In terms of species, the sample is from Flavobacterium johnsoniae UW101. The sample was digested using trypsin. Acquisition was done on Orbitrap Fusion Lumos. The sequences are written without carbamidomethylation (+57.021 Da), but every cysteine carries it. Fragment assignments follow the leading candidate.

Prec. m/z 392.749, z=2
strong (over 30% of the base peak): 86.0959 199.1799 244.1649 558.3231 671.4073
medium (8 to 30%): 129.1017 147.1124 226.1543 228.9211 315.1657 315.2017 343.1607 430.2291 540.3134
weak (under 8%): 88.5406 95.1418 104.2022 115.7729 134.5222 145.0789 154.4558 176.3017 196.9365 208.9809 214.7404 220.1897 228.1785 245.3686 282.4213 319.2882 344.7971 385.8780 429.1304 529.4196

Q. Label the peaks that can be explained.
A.
imm. L/I 86.0959
y1-H2O 129.1017
y1 147.1124
a2 199.1799
y2-H2O 226.1543
y2 244.1649
int. KDA 315.1657
y3 315.2017
y4 430.2291
y5-H2O 540.3134
y5 558.3231
y6 671.4073

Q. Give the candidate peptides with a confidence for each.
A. IIKDAPK (0.99)